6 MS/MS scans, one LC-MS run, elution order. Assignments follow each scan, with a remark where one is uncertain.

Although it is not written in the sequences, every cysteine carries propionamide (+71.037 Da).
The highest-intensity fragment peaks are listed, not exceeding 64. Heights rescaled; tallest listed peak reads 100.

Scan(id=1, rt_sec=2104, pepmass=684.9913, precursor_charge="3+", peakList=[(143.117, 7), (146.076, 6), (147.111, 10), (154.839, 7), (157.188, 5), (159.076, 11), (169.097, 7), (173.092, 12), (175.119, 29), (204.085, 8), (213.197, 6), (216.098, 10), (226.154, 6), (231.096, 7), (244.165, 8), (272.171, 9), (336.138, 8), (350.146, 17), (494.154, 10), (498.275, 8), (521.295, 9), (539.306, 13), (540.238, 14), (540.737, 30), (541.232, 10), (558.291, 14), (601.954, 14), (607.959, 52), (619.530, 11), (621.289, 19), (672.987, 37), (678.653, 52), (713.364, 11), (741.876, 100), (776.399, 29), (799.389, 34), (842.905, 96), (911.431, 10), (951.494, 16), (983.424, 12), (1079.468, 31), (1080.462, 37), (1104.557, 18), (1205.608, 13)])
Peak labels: 175.119 = y1+ +R; 272.171 = y2+ +P; 713.364 = y11++; 741.876 = y12++ +G; 799.389 = y13++ +D; 842.905 = y14++ +S; 911.431 = y15++ +H; 607.959 = y15+++; 231.096 = b2+ +ET; 539.306 = y4-NH3+; 350.146 = b3-H2O+; 678.653 = parent-H2O+++
Shortlist:
  ETHSDGPEQCELVQRPR as its M+1 isotope - 0.90

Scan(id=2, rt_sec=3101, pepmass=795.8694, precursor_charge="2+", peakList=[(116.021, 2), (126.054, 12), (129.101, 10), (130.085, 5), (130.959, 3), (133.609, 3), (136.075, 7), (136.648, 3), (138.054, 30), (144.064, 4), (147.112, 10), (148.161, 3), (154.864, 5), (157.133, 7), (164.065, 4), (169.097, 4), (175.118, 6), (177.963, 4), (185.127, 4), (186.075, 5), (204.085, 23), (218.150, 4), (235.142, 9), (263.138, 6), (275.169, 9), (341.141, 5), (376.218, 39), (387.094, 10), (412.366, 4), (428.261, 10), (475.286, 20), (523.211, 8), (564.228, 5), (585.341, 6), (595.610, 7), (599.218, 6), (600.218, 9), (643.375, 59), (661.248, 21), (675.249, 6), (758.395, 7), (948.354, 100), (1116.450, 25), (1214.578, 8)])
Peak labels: 147.112 = y1+ +K; 218.150 = y2+ +A; 275.169 = y3+ +G; 376.218 = y4+ +T; 475.286 = y5+ +V; 643.375 = y7+ +PA; 758.395 = y8+ +D; 564.228 = b5+; 661.248 = b6+ +D(-h2o); 948.354 = b9+ +TAD; 1116.450 = b11+ +PA; 129.101 = y1-H2O+; 130.085 = y1-NH3+; 169.097 = int(PA)
Shortlist:
  M(ox)SESLD(-h2o)TADPAVTGAK - 0.65
  M(ox)SESLDT(-h2o)ADPAVTGAK - 0.05
  M(ox)S(-h2o)ESLDTADPAVTGAK - 0.05
  M(ox)SES(-h2o)LDTADPAVTGAK - 0.05
Same sequence; the site is what is uncertain.

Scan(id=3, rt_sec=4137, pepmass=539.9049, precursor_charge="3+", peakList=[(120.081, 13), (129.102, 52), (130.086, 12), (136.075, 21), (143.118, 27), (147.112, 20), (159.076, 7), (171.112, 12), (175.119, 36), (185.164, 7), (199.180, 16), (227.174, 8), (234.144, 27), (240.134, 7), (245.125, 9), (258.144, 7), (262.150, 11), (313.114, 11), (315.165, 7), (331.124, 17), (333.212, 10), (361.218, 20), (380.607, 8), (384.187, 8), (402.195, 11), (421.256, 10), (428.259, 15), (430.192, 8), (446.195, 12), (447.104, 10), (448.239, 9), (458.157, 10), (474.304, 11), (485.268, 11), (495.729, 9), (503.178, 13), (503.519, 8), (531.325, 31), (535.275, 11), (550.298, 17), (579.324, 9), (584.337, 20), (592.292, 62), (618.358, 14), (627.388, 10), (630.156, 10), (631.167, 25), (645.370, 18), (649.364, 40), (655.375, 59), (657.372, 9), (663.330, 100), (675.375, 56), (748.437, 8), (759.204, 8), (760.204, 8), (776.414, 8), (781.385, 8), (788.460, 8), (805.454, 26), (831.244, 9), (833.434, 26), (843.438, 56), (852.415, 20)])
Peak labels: 175.119 = y1+ +R; 262.150 = y2+ +S; 361.218 = y3+ +V; 474.304 = y4+ +L; 531.325 = y5+ +G; 618.358 = y6+ +S; 675.375 = y7+ +G; 788.460 = y8+ +L; 630.156 = b5+; 759.204 = b6+ +E; 245.125 = y2-NH3+; 657.372 = y7-H2O+
Shortlist:
  KMMADEALGSGLVSR, carrying an iron(III) ion in place of three protons (+52.911 Da) at an undetermined site - 0.90

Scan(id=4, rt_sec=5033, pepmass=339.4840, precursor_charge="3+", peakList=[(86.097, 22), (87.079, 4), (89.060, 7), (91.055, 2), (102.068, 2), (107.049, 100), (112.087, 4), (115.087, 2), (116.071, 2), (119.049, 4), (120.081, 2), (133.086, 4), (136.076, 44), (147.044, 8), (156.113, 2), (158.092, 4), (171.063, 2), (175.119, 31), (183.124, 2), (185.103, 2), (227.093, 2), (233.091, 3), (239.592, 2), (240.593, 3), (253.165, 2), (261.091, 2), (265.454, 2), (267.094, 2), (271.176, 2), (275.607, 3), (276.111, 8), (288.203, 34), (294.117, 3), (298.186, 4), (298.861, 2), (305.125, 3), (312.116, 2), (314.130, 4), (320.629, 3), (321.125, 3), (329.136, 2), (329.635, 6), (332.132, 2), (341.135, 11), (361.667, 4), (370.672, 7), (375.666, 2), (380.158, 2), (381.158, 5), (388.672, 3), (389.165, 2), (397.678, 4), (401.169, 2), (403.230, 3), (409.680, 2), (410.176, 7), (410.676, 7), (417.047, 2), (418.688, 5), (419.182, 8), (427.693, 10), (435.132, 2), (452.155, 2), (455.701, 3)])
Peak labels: nothing assigned
Shortlist: unidentified

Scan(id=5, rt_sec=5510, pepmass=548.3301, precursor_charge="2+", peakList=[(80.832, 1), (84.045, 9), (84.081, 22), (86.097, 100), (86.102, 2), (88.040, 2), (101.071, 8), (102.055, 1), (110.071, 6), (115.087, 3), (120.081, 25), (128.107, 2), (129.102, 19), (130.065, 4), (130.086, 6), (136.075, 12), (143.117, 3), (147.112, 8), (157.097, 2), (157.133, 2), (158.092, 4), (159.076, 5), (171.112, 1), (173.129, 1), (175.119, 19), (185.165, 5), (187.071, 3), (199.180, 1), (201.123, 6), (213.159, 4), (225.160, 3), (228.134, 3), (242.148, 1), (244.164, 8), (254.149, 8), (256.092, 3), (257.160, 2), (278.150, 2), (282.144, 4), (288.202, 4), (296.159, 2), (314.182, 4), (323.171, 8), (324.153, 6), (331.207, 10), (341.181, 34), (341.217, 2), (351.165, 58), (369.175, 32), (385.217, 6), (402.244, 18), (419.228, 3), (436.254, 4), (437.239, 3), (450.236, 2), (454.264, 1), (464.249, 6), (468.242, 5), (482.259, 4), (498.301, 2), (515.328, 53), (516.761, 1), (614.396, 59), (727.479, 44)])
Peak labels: 175.119 = y1+ +R; 331.207 = y3+ +GV; 402.244 = y4+ +A; 515.328 = y5+ +I; 614.396 = y6+ +V; 727.479 = y7+ +L; 282.144 = b3+ +LD(-h2o)A; 369.175 = b4+ +S; 482.259 = b5+ +L; 158.092 = y1-NH3+; 257.160 = y2-NH3+; 314.182 = y3-NH3+; 385.217 = y4-NH3+; 498.301 = y5-NH3+; 351.165 = b4-H2O+; 464.249 = b5-H2O+; 254.149 = a3+; 341.181 = a4+; 454.264 = a5+; 129.102 = int(GV-CO); 157.097 = int(GV); 159.076 = int(AS); 173.129 = int(SL-CO); 185.165 = int(LV-CO); 201.123 = int(SL); 213.159 = int(LV); 228.134 = int(AGV); 242.148 = int(IAG); 256.092 = int(D(-h2o)AS); 341.217 = int(VIAG); 86.097 = immonium L/I
Shortlist:
  LD(-h2o)ASLVIAGVR - 0.70
  LDAS(-h2o)LVIAGVR - 0.15
Same sequence; the site is what is uncertain.

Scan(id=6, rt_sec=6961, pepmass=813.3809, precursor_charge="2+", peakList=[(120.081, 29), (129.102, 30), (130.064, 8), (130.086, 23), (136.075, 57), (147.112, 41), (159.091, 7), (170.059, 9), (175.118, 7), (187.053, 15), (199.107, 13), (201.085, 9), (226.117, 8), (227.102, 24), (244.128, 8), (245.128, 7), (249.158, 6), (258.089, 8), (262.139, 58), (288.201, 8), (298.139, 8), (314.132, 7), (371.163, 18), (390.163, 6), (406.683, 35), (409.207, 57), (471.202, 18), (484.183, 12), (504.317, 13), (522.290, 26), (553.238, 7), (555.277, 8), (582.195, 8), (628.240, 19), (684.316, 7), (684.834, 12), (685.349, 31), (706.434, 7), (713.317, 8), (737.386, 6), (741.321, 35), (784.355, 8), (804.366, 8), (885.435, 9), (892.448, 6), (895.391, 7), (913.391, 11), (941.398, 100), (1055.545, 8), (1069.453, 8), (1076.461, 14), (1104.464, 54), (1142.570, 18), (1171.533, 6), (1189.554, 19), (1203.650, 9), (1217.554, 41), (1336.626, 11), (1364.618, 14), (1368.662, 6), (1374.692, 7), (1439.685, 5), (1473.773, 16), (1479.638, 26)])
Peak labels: nothing assigned
Shortlist: no peptide assigned

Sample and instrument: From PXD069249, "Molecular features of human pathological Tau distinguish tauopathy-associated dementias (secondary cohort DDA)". Material from Homo sapiens was analysed. Brain homogenised, sarkosyl-insoluble fraction isolated, FASP digestion with trypsin, C18 desalting; nanoLC (120 min gradient, C18) on Q Exactive, label-free DDA with HCD. Sample conditions: material: brain tissue, Brodmann area 39; extract: sarkosyl-insoluble fraction; clinical group: corticobasal degeneration. The digest was prepared with trypsin. Measured on Q Exactive HF (HCD).